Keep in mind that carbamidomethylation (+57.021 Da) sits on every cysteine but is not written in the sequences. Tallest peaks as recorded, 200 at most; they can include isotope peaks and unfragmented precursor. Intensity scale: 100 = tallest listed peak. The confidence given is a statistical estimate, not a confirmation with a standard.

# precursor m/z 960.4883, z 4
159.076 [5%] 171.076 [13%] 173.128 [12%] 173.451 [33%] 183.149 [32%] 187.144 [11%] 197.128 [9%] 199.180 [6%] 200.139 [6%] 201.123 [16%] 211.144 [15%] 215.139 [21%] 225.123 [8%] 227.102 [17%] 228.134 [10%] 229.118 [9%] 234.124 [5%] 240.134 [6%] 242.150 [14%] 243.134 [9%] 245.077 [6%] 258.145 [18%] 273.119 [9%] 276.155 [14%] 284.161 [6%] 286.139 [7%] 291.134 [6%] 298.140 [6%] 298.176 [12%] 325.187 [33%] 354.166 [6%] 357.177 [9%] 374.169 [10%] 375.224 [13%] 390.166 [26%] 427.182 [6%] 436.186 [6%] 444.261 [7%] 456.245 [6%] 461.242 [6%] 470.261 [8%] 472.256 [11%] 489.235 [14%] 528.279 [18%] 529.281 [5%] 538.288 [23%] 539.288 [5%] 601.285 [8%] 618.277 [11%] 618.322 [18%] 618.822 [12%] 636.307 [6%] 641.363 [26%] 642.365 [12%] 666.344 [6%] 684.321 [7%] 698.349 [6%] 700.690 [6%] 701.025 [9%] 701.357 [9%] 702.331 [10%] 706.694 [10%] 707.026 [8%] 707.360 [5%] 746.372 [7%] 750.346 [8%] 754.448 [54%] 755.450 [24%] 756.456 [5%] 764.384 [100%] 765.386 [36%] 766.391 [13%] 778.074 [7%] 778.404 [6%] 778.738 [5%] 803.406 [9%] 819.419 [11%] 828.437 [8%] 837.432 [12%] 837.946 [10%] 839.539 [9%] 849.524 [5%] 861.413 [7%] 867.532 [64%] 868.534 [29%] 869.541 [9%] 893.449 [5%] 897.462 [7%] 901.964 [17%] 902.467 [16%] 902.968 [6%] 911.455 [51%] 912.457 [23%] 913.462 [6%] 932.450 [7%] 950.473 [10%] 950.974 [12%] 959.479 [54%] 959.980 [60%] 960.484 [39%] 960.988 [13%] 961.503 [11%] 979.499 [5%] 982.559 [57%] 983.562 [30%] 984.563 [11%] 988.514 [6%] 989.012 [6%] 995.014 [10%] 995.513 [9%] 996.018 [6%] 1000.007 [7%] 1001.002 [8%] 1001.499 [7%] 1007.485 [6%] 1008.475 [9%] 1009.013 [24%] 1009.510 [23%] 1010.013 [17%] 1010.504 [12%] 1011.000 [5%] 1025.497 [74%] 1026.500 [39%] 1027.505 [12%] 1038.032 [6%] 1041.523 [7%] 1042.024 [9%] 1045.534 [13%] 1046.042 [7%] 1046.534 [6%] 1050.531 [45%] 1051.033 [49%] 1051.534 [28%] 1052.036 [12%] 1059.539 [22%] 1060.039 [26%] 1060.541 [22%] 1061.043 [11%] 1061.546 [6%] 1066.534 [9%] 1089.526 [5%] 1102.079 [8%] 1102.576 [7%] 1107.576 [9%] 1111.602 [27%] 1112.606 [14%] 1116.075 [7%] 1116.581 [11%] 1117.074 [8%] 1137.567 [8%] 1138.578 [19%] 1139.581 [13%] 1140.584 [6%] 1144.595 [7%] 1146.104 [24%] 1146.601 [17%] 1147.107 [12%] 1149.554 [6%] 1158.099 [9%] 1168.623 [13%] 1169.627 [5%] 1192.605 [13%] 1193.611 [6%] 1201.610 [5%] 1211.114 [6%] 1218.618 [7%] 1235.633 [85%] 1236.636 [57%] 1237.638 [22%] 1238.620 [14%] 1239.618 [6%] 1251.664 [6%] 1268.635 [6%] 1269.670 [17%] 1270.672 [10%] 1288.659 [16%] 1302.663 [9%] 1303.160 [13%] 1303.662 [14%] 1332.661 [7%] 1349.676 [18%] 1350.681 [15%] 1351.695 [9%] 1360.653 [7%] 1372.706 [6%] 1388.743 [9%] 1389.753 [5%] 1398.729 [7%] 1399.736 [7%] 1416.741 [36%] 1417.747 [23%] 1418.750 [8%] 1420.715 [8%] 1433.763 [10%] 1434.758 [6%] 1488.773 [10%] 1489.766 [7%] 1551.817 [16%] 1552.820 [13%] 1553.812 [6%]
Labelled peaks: int GT (159.076), int VT-CO (173.128), int PI-CO (183.149), int TL-CO (187.144), int TL-H2O (197.128), int IN-CO (200.139), int VT (201.123), int PI (211.144), int TL (215.139), int IE-H2O (225.123), int PE (227.102), int IN (228.134), int ID (229.118), int IE (243.134), int DE (245.077), y2-H2O (258.145), int SAN (273.119), y2 (276.155), int NPI (325.187), int FPE (374.169), y3 (375.224), int PEY (390.166), int PINF (472.256), int PEYV (489.235), b4 (528.279), b4 13C (529.281), y4 (538.288), y4 13C (539.288), int PEYVE (618.277), y10²⁺ (618.322), y10²⁺ 13C (618.822), b5 (641.363), b5 13C (642.365), int PINFPE (698.349), b18³⁺ (706.694), b18³⁺ 13C (707.026), b18³⁺ 13C2 (707.360), y6-H2O (746.372), b6 (754.448), b6 13C (755.450), b6 13C2 (756.456), y6 (764.384), y6 13C (765.386), y6 13C2 (766.391), b20³⁺ (778.074), b20³⁺ 13C (778.404), b20³⁺ 13C2 (778.738), b14-H2O²⁺ (828.437), a7 (839.539), b7-H2O (849.524), b7 (867.532), b7 13C (868.534), b7 13C2 (869.541), y7-H2O (893.449), b15²⁺ (901.964), b15²⁺ 13C (902.467), b15²⁺ 13C2 (902.968), y7 (911.455), y7 13C (912.457), y7 13C2 (913.462), b16-H2O²⁺ (950.473), b16-H2O²⁺ 13C (950.974), parent⁴⁺ (960.484), b8 (982.559), b8 13C (983.562), b8 13C2 (984.563), b17-H2O²⁺ (1000.007), y8-H2O (1007.485), y8-NH3 (1008.475), b17²⁺ (1009.013), b17²⁺ 13C (1009.510), b17²⁺ 13C2 (1010.013), y8 (1025.497), y8 13C (1026.500), y8 13C2 (1027.505), b18-H2O²⁺ (1050.531), b18-H2O²⁺ 13C (1051.033), b18-H2O²⁺ 13C2 (1051.534), b18-H2O²⁺ 13C3 (1052.036), b18²⁺ (1059.539), b18²⁺ 13C (1060.039), b18²⁺ 13C2 (1060.541), b18²⁺ 13C3 (1061.043), b9 (1111.602), b9 13C (1112.606), b19²⁺ (1116.075), b19²⁺ 13C (1116.581), b19²⁺ 13C2 (1117.074), y9 (1138.578), y9 13C (1139.581), y9 13C2 (1140.584), b20-NH3²⁺ (1158.099), b10 (1168.623), b10 13C (1169.627), b21-NH3²⁺ (1201.610), y10-NH3 (1218.618), y10 (1235.633), y10 13C (1236.636), y10 13C2 (1237.638), b11-H2O (1251.664), b11 (1269.670), b11 13C (1270.672), b23²⁺ (1302.663), b23²⁺ 13C (1303.160), b23²⁺ 13C2 (1303.662), y11-NH3 (1332.661), y11 (1349.676), y11 13C (1350.681), y11 13C2 (1351.695), a12 (1388.743), a12 13C (1389.753), b12-H2O (1398.729), b12-H2O 13C (1399.736), b12 (1416.741), b12 13C (1417.747), b12 13C2 (1418.750), y12 (1420.715)
Leading candidate: ERIELLIDEGTFKEEDVTLTSANPINFPEYVEK [near certain]
Bonds covered: 24 of 32; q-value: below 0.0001

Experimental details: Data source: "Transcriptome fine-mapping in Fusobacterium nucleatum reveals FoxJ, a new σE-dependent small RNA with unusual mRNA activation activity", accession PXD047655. The sample was obtained from Fusobacterium nucleatum subsp. nucleatum ATCC 23726. Gel band excision with in-gel trypsin digestion, or reduction/alkylation, acetone precipitation, Lys-C/trypsin digestion of total protein; nanoLC-MS/MS on Orbitrap Fusion ETD with EASY-nLC 1000; MaxQuant label-free quantification. The sample: strain: ATCC 23726; material: cells; genome: NZ_CP028109.1. The enzyme used for digestion was trypsin. Instrument and fragmentation method: Orbitrap Fusion, HCD.